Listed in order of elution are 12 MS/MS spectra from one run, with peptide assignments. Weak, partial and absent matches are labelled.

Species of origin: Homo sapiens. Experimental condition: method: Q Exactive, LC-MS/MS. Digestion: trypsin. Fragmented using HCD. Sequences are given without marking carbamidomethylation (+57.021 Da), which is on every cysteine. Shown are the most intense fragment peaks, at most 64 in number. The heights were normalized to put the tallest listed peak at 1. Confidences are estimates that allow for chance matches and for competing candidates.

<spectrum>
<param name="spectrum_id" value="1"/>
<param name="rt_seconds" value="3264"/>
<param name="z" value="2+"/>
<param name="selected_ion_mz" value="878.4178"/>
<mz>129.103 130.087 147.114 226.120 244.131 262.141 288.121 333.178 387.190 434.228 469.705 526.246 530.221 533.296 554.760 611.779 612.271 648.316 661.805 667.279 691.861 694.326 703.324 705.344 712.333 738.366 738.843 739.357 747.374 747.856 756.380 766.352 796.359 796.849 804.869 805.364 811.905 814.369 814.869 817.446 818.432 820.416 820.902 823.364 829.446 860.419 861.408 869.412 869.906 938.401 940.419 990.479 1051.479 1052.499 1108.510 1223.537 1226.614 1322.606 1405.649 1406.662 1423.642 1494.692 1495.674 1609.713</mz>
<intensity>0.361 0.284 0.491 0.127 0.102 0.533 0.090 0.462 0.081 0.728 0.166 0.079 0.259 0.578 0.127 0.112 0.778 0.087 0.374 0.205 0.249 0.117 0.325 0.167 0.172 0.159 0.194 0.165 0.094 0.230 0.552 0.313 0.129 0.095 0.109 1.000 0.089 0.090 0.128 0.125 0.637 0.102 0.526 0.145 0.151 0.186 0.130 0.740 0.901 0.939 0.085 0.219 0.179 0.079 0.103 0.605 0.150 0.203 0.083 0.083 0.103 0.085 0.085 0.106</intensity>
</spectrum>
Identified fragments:
ion	m/z
y1	147.11
y2	262.14
y3	333.18
y4	434.23
y5	533.30
y7	705.34
y8	818.43
y10	990.48
y12	1226.61
y13^2	691.86
y14^2	756.38
y15^2	820.90
b4	530.22
b5	667.28
b6	766.35
b8	938.40
b8^2	469.71
b9	1051.48
b9^2	526.25
b10	1108.51
b10^2	554.76
b11	1223.54
b11^2	612.27
b12	1322.61
b12^2	661.81
b13	1423.64
b13^2	712.33
b14	1494.69
b14^2	747.86
b15	1609.71
b15^2	805.36
y1-18	129.10
y1-17	130.09
y2-18	244.13
y14-18^2	747.37
b13-18	1405.65
b13-18^2	703.32
b14-18^2	738.84
b15-18^2	796.36
b15-17^2	796.85
p-18^2	869.41
p-17^2	869.91
int. TAD	288.12
int. N[Deamidated]VTA	387.19
b13-18 M+1	1406.66
Proposed sequence: DEERHVGDLGN[Deamidated]VTADK
Estimated probability: 99%
Competing matches: none
Chemical formula: C71H114N22O30
Precursor error: +7.9 ppm

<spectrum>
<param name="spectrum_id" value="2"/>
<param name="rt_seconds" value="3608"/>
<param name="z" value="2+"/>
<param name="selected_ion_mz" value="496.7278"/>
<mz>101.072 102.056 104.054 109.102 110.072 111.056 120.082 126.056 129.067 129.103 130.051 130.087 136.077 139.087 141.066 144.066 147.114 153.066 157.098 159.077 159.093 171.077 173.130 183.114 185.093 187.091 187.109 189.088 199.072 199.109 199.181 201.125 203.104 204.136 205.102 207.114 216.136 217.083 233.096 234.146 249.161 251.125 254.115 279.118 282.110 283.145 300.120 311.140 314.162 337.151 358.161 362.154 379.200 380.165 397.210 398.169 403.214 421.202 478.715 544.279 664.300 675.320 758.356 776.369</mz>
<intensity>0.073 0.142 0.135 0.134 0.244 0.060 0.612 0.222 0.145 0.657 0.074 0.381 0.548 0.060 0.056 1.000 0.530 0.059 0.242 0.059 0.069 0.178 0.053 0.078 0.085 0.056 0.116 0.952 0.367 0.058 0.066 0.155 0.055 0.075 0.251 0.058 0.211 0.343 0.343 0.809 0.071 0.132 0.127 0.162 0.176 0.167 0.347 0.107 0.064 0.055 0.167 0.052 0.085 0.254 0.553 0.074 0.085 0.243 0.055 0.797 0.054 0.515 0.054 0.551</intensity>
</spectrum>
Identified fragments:
ion	m/z
y1	147.11
y2	234.15
y3	397.21
y4	544.28
y5	675.32
y6	776.37
b2	217.08
y1-18	129.10
y1-17	130.09
y2-18	216.14
y3-18	379.20
y6-18	758.36
b2-18	199.07
b3-18	300.12
a2	189.09
int. TT-18	185.09
int. TT	203.10
int. TM-28	205.10
int. TM	233.10
int. MF-28	251.13
int. MF	279.12
int. FY-28	283.15
int. FY	311.14
int. TMF-18	362.15
int. TMF	380.17
Imm-M	104.05
Imm-F	120.08
Imm-Y	136.08
Proposed sequence: DTTMFYSK
Estimated probability: 99%
Competing matches: none
Chemical formula: C44H65N9O15S
Precursor error: +9.0 ppm

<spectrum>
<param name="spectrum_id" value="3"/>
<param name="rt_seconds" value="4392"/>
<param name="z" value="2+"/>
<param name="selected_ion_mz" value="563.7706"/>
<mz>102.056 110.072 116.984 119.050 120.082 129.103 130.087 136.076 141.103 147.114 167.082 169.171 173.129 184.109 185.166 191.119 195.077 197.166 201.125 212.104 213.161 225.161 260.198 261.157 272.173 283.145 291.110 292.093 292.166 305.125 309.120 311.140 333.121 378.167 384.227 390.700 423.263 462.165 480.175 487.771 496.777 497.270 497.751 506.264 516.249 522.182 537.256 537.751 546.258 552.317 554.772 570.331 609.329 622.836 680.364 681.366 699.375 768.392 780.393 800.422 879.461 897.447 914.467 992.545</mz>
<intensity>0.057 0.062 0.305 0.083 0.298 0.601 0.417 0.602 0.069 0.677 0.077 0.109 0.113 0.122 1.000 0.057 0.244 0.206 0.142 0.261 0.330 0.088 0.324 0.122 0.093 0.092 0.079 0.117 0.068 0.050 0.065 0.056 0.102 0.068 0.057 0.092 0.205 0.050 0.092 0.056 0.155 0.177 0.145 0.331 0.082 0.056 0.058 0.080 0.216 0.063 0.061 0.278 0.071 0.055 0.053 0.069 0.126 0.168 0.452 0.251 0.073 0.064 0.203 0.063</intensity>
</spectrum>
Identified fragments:
ion	m/z
y1	147.11
y2	260.20
y3	423.26
y4	570.33
y5	699.38
y6	800.42
y7	914.47
y8^2	506.26
b2	212.10
y1-18	129.10
y1-17	130.09
y4-18	552.32
y5-18	681.37
y7-17	897.45
y8-17^2	497.75
b2-17	195.08
b3-17	309.12
a2	184.11
p-17^2	554.77
int. FY-28	283.15
int. FY	311.14
int. TEF	378.17
Imm-E	102.06
Imm-F	120.08
Imm-Y	136.08
Proposed sequence: NPNTEFYLK isolated at M+1
Estimated probability: 85%
Competing matches: none
Chemical formula: C52H76N12O16

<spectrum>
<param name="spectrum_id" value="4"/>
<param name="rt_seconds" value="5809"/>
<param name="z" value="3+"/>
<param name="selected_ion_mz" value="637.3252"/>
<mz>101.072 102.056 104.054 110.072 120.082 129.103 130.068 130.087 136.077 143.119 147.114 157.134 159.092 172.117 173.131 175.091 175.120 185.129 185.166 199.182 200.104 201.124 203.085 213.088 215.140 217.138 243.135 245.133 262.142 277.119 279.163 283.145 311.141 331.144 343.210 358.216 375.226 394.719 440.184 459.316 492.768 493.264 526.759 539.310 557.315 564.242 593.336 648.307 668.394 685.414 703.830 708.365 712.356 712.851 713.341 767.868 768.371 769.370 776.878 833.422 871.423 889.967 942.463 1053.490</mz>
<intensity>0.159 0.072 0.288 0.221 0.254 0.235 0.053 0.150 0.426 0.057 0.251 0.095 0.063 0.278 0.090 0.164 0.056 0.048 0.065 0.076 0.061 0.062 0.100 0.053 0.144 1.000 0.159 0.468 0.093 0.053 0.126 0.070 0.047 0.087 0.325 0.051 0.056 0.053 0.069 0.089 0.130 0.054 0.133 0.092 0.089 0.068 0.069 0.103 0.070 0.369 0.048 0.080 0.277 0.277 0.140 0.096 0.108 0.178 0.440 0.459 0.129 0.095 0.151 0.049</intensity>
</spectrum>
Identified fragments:
ion	m/z
y1	147.11
y3	459.32
y5	685.41
y5^2	343.21
y8^2	492.77
y11^2	712.36
y12^2	776.88
y13^2	833.42
y14^2	889.97
b2	245.13
b3	358.22
y1-18	129.10
y1-17	130.09
y5-17	668.39
y12-18^2	767.87
y12-17^2	768.37
a2	217.14
int. PD	213.09
int. IE-28	215.14
int. IE	243.14
int. EF	277.12
int. FY-28	283.15
int. FY	311.14
int. EFY	440.18
int. PERR	539.31
Imm-E	102.06
Imm-M	104.05
Imm-F	120.08
Imm-Y	136.08
Proposed sequence: MLIEFYESPDPERRK
Estimated probability: 99%
Competing matches: none
Chemical formula: C85H132N22O26S
Precursor error: +7.0 ppm

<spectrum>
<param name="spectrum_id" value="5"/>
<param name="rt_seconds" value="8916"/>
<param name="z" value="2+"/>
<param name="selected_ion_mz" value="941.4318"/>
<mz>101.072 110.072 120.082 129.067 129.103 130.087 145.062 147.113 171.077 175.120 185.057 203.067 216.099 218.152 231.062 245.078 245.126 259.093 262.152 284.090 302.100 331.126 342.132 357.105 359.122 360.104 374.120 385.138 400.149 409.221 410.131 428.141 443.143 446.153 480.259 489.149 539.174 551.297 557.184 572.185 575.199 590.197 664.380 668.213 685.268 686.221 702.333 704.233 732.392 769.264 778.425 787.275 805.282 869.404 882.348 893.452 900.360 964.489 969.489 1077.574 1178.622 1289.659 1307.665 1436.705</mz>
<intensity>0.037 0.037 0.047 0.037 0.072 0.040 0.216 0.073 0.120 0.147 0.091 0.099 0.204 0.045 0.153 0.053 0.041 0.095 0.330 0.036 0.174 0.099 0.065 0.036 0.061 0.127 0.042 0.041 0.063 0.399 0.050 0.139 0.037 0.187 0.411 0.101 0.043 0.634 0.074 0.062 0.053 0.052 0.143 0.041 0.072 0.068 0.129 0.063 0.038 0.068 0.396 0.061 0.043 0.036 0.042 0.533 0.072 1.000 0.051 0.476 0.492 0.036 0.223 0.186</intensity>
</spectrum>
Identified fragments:
ion	m/z
y1	175.12
y2	262.15
y3	409.22
y4	480.26
y5	551.30
y6	664.38
y7	778.43
y8	893.45
y9	964.49
y10	1077.57
y11	1178.62
y12	1307.67
y13	1436.71
y16^2	869.40
b2	145.06
b3	216.10
b4	331.13
b5	446.15
b6	575.20
b8	805.28
y2-17	245.13
y12-18	1289.66
b5-18	428.14
b6-18	557.18
b8-18	787.28
b9-18	900.36
int. GA-28	101.07
int. GA	129.07
int. N[Deamidated]D-28	203.07
int. N[Deamidated]D	231.06
int. DE	245.08
int. EE	259.09
int. AN[Deamidated]D	302.10
int. GAN[Deamidated]D	359.12
int. N[Deamidated]DE	360.10
int. DEE	374.12
int. N[Deamidated]DEE	489.15
Imm-F	120.08
Proposed sequence: SGAN[Deamidated]DEETLADNIAAFSR
Estimated probability: 99%
Competing matches: none
Chemical formula: C77H120N22O33
Precursor error: +5.4 ppm

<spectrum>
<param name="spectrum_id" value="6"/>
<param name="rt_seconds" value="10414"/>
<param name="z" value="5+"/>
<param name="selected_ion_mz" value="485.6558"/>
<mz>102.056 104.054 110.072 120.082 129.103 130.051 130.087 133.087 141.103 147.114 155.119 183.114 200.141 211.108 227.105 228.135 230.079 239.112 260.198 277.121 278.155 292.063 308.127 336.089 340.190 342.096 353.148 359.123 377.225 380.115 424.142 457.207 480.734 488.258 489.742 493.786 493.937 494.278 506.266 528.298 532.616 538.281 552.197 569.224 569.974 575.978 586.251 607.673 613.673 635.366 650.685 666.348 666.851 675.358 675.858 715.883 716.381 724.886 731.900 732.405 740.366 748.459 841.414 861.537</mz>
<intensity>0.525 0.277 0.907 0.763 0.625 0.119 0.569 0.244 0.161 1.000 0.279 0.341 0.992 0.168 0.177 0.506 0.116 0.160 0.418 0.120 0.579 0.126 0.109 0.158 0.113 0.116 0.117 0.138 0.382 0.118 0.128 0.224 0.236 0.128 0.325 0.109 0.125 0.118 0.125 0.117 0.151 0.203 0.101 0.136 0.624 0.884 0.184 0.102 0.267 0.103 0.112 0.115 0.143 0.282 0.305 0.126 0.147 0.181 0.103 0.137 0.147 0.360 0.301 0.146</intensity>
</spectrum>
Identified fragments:
ion	m/z
y1	147.11
y2	278.16
y3	377.23
y4	506.27
y6	740.37
y7	841.41
y8^2	489.74
y13^3	538.28
y14^3	575.98
y15^3	613.67
b2	228.14
b4	457.21
b5	586.25
y1-18	129.10
y1-17	130.09
y4-18	488.26
y8-18^2	480.73
b2-17	211.11
b5-17	569.22
a2	200.14
int. ND	230.08
int. FE	277.12
int. NDE	359.12
Imm-E	102.06
Imm-M	104.05
Imm-H	110.07
Imm-F	120.08
Proposed sequence: NLNDEILDRIIHHTSFEVMK
Estimated probability: 99%
Competing matches: none
Chemical formula: C106H170N30O33S
Precursor error: +6.5 ppm

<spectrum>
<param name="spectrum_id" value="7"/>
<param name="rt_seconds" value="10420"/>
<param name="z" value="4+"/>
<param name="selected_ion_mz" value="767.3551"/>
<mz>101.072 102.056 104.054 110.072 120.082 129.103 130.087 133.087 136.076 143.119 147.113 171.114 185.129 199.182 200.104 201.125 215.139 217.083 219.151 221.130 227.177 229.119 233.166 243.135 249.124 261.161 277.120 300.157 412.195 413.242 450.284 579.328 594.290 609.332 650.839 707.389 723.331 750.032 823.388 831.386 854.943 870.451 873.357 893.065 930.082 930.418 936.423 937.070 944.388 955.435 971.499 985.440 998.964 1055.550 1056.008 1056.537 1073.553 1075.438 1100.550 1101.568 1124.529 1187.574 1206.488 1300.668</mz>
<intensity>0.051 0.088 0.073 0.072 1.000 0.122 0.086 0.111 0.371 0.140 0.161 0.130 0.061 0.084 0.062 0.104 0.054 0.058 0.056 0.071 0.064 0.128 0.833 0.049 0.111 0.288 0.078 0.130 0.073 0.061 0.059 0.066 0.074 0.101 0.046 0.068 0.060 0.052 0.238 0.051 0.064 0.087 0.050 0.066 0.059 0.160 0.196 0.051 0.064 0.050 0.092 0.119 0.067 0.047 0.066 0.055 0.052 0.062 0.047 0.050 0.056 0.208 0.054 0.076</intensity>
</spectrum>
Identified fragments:
ion	m/z
y1	147.11
y3	450.28
y4	579.33
y5	707.39
y6	870.45
y7	971.50
y8	1100.55
y9	1187.57
y9^2	594.29
y10	1300.67
y10^2	650.84
y16^2	998.96
y22^3	893.07
b2	261.16
y1-18	129.10
y1-17	130.09
a2	233.17
int. LS	201.13
int. SE	217.08
int. FE-28	249.12
int. FE	277.12
Imm-Q	101.07
Imm-E	102.06
Imm-M	104.05
Imm-H	110.07
Imm-F	120.08
Imm-Y	136.08
Proposed sequence: LFEGEN[Deamidated]EHLSSMNNYLSETYQEFRK
Estimated probability: 60%
Competing matches: LFEGENEHLSSMN[Deamidated]NYLSETYQEFRK [20%]; LFEGENEHLSSMNN[Deamidated]YLSETYQEFRK [15%]
Localization is not certain.

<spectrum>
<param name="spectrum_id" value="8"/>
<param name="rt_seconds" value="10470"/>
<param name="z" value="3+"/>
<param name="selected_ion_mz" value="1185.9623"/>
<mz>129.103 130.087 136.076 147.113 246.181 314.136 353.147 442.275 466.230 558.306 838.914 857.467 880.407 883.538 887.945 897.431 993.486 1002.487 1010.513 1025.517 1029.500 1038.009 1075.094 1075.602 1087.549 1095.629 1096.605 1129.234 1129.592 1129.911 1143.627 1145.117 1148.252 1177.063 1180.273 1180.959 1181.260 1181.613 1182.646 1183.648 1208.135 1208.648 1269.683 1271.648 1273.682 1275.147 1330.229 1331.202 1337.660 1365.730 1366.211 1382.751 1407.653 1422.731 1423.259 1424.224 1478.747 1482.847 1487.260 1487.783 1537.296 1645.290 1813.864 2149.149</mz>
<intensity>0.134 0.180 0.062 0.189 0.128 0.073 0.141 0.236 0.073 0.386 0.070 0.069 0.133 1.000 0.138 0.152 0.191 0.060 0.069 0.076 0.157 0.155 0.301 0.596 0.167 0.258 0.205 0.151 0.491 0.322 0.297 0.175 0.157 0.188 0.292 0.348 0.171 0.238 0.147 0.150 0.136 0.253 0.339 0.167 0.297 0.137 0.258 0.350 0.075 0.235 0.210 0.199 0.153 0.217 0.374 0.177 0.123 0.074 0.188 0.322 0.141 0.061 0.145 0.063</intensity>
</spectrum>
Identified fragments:
ion	m/z
y1	147.11
y2	246.18
y8	883.54
y8^2	442.28
y10	1095.63
y11	1182.65
y12	1269.68
y13	1382.75
y21	2149.15
y21^2	1075.09
y22^2	1143.63
y23^2	1208.14
y24^2	1273.68
y25^2	1330.23
y26^2	1365.73
y27^2	1422.73
y28^2	1487.26
y33^3	1148.25
b9	897.43
b10	1010.51
b13	1407.65
b19^2	1002.49
b20^2	1038.01
b21^2	1087.55
y1-18	129.10
y1-17	130.09
y28-17^2	1478.75
b5-18	466.23
b9-17	880.41
b10-17	993.49
b20-17^2	1029.50
p-17^3	1180.27
int. PSE	314.14
y21^2 M+1	1075.60
y11 M+1	1183.65
Proposed sequence: IGPSEVENALMEHPAVVETAVISSPDPVRGEVVK
Estimated probability: 90%
Competing matches: none
Chemical formula: C155H255N41O52S
Precursor error: +10.1 ppm

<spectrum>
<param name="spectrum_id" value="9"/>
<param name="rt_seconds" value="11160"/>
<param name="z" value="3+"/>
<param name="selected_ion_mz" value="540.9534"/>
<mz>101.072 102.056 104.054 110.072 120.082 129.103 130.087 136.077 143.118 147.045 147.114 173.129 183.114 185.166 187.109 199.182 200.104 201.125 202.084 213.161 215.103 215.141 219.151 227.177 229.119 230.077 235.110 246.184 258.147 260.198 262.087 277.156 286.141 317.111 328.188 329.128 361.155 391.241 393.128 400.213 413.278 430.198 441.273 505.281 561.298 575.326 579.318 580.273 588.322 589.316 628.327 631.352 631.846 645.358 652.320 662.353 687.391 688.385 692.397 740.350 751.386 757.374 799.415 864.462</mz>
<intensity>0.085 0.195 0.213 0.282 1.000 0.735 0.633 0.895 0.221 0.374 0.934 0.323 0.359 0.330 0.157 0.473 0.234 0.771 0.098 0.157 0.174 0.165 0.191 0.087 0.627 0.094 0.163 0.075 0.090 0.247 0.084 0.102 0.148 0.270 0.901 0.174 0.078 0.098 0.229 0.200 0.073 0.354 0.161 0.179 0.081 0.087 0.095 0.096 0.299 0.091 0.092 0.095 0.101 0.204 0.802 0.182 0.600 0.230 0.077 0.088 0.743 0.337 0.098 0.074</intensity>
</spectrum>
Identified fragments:
ion	m/z
y1	147.11
y2	260.20
y3	391.24
y4	505.28
y5	652.32
y6	751.39
y7	864.46
b2	229.12
b3	328.19
b4	441.27
b7	757.37
y1-18	129.10
y1-17	130.09
y5-64	588.32
y6-64	687.39
b7-17	740.35
a2	201.13
a4	413.28
int. SND	317.11
int. VM[Oxidation]N	361.16
int. M[Oxidation]NM	393.13
int. LSND	430.20
Imm-M	104.05
Proposed sequence: LDVLSNDLVM[Oxidation]NMLK
Estimated probability: 98%
Competing matches: none
Chemical formula: C69H121N17O23S2
Precursor error: +7.5 ppm

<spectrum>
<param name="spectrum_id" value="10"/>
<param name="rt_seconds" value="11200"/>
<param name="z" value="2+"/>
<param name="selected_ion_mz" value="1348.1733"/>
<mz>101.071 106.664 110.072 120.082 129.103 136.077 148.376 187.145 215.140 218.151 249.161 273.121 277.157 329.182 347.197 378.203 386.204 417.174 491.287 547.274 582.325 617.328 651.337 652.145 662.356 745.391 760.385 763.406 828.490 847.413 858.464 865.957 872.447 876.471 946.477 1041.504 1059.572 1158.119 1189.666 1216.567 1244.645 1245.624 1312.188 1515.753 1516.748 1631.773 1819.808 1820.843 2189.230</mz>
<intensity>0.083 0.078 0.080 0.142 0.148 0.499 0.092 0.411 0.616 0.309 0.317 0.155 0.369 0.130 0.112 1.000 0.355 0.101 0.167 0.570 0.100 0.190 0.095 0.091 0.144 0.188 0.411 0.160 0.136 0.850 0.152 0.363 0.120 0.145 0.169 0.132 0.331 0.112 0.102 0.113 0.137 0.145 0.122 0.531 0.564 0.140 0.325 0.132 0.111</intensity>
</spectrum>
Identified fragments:
ion	m/z
y2	218.15
y3	347.20
y5	547.27
y8	760.39
y9	847.41
y10	946.48
y11	1059.57
y13	1245.62
y16	1516.75
y17	1631.77
y19	1819.81
b2	215.14
b3	378.20
b4	491.29
b7	763.41
b8	876.47
y1-18	129.10
y3-18	329.18
b6-18	617.33
b7-18	745.39
b8-18	858.46
a2	187.15
int. IY-28	249.16
int. SGQ	273.12
int. IY	277.16
int. ISGQ	386.20
Imm-Q	101.07
Imm-Y	136.08
Proposed sequence: TIYISGQIGMDPSSGQ[Deamidated]LVSGGVAEEAK
Estimated probability: 95%
Competing matches: TIYISGQIGMDPSSGQLVSGGVAEEAK isolated at M+1 [5%]
The extra dalton could be deamidation or an isotope peak.
Chemical formula: C115H187N29O43S
Precursor error: +9.7 ppm

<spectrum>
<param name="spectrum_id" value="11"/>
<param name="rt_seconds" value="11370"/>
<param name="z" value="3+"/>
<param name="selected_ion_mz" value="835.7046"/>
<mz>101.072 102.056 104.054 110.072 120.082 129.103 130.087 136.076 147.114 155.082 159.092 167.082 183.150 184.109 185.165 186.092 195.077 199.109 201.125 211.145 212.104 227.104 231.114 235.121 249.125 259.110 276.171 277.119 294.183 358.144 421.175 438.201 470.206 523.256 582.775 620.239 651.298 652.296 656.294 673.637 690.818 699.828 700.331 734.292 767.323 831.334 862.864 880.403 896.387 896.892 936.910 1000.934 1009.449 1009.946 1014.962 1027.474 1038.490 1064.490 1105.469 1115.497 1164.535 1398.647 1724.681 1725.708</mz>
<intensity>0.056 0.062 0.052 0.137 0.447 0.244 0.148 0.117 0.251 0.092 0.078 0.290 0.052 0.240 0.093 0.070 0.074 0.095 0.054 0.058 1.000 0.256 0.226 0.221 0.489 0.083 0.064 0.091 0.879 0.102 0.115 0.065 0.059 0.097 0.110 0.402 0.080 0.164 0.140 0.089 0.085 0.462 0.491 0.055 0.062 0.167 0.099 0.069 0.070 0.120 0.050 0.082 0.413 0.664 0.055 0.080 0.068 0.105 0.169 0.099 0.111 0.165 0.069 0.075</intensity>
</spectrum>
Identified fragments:
ion	m/z
y1	147.11
y2	294.18
y5	523.26
y6	652.30
y7	767.32
y8	880.40
y9	1027.47
y10	1164.54
y10^2	582.78
y11^2	651.30
y12	1398.65
y12^2	699.83
y15^2	896.39
y17^2	1009.45
b2	277.12
y1-18	129.10
y1-17	130.09
y2-18	276.17
y12-18^2	690.82
y17-17^2	1000.93
b2-18	259.11
b4-18	470.21
a1	102.06
a2	249.13
int. PN-28	184.11
int. PE-28	199.11
int. PN	212.10
int. PE	227.10
int. PH	235.12
int. PEM	358.14
int. PNPE	438.20
int. PEMFD	620.24
Imm-M	104.05
Imm-H	110.07
Imm-F	120.08
y12^2 M+1	700.33
y15^2 M+1	896.89
y17^2 M+1	1009.95
Proposed sequence: EFPNPEMFDPHHFLDEGGN[Deamidated]FK
Estimated probability: 99%
Competing matches: none
Chemical formula: C115H153N27O35S
Precursor error: +7.0 ppm

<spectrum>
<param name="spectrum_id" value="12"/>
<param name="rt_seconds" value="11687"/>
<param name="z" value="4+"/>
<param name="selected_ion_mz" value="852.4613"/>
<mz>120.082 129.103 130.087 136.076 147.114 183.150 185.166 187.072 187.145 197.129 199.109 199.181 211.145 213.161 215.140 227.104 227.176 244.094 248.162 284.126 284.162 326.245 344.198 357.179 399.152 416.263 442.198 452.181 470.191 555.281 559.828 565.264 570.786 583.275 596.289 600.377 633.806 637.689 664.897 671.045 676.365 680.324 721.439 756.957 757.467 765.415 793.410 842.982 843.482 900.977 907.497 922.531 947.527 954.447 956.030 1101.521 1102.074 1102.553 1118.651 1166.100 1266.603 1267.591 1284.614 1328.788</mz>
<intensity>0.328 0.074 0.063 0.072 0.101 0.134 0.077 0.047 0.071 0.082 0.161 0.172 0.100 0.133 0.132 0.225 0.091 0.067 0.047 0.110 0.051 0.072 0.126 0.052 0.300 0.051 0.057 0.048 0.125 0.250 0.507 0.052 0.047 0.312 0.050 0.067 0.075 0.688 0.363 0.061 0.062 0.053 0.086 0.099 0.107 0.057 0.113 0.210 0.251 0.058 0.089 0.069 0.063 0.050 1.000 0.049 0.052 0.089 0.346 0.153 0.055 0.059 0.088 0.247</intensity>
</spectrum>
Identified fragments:
ion	m/z
y1	147.11
y2	248.16
y6	600.38
y11	1118.65
y11^2	559.83
y13	1328.79
y13^2	664.90
y14^2	721.44
y15^2	756.96
y17^2	842.98
y18^2	907.50
y19^2	956.03
y19^3	637.69
b2	215.14
b12	1284.61
y1-18	129.10
y1-17	130.09
b2-18	197.13
b3-18	344.20
b12-18	1266.60
b12-17	1267.59
a2	187.15
int. LP-28	183.15
int. LV-28	185.17
int. EG	187.07
int. PE-28	199.11
int. LP	211.15
int. LV	213.16
int. PE	227.10
int. GDA	244.09
int. PEG	284.13
int. GDAL	357.18
int. PEGD	399.15
int. PEGDA	470.19
int. PEGDAL	583.28
Imm-F	120.08
y17^2 M+1	843.48
Proposed sequence: LTFFN[Deamidated]STLNTSGLVPEGDALPIPGAHRPGVVTK
Estimated probability: 45%
Competing matches: LTFFNSTLN[Deamidated]TSGLVPEGDALPIPGAHRPGVVTK [40%]
Localization is not certain.